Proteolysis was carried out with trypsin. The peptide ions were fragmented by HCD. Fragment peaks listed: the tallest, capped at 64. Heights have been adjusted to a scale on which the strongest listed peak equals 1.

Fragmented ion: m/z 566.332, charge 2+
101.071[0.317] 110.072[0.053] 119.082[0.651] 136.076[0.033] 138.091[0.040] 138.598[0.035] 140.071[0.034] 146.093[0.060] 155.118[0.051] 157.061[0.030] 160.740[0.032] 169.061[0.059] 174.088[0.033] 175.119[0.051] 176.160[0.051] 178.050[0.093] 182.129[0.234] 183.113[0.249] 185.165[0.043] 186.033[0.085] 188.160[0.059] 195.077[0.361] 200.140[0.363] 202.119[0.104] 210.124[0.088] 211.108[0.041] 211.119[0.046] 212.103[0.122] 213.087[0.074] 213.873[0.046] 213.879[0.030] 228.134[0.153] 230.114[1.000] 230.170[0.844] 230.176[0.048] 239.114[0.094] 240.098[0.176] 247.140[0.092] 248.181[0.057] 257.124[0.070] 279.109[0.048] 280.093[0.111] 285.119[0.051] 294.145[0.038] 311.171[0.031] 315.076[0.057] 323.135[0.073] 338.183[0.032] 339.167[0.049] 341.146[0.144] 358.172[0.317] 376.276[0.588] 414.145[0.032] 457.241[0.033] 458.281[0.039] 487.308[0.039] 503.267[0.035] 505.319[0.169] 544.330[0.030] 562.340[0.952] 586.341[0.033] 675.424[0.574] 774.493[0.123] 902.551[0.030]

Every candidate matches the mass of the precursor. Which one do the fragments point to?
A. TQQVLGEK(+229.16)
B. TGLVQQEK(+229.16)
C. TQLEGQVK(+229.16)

Candidate A. Matches (b and y ions) = 9 for A, 2 for B and 3 for C.

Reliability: 99%
Labelled peaks: 101.071 = immonium Q; 200.140 = int QV-CO; 202.119 = a2; 212.103 = b2-H2O; 213.087 = b2-NH3; 228.134 = int QV; 230.114 = b2; 230.170 = cleaved tag; 257.124 = int QQ; 341.146 = b3-NH3; 358.172 = b3; 376.276 = y1; 457.241 = b4; 487.308 = y2-H2O; 505.319 = y2; 544.330 = y3-H2O; 562.340 = y3; 675.424 = y4; 774.493 = y5; 902.551 = y6